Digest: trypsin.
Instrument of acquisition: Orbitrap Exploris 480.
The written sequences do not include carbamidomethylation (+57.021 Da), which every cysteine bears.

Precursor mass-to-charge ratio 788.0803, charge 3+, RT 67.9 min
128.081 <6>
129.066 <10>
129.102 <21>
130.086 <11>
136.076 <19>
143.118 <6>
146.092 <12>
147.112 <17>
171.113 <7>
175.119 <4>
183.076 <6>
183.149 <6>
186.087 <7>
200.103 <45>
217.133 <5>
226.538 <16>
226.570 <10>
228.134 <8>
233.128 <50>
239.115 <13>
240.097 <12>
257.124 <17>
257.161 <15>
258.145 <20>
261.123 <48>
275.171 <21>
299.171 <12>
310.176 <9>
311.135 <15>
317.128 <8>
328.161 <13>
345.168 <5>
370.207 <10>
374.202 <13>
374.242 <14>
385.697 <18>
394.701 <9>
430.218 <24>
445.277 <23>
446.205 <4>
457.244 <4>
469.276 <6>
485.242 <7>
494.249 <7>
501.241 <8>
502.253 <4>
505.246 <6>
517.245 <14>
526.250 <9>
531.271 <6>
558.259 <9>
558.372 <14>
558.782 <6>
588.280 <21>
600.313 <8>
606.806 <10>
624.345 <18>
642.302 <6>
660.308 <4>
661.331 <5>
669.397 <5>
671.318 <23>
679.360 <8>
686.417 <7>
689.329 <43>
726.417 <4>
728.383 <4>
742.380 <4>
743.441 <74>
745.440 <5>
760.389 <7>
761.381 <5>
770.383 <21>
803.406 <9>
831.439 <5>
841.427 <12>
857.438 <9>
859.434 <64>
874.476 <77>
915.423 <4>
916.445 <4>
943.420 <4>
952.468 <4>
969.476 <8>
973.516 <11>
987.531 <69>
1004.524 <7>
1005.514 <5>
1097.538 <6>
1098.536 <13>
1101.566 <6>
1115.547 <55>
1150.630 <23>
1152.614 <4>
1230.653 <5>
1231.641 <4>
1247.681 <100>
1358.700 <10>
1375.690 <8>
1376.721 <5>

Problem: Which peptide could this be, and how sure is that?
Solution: KGEMAATVAQQPYLMGQLAVQK (99%)

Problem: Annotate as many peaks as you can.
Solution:
y1-H2O 129.10
y1-NH3 130.09
imm. Y 136.08
int(VA-CO) 143.12
y1 147.11
int(VA) 171.11
int(GQ) 186.09
int(AQ) 200.10
int(VQ) 228.13
int(PY-CO) 233.13
int(QQ) 257.12
y2-H2O 257.16
y2-NH3 258.15
int(PY) 261.12
y2 275.17
int(VAQ) 299.17
int(MGQ) 317.13
int(AQQ) 328.16
b7^2 345.17
int(GQLA) 370.21
y3 374.24
b8-H2O^2 385.70
b8^2 394.70
b9^2 430.22
y4 445.28
b4 446.21
b10-H2O^2 485.24
b10^2 494.25
int(PYLM) 505.25
b5 517.25
b6 588.28
b12^2 606.81
y11^2 624.35
a7 661.33
y6-NH3 669.40
b7-H2O 671.32
y6 686.42
b7 689.33
y7-NH3 726.42
y7 743.44
b8-H2O 770.38
a9 831.44
b9-H2O 841.43
b9 859.43
y8 874.48
b10-H2O 969.48
b11-H2O 1097.54
b11-NH3 1098.54
b11 1115.55
y10 1150.63
y11-NH3 1230.65
y11 1247.68
y12-NH3 1358.70

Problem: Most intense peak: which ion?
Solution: The ion at m/z 1247.681 is y11, corresponding to the last 11 residues (PYLMGQLAVQK), charge 1+.

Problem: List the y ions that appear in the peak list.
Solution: y1, y2, y3, y4, y6, y7, y8, y10 and y11.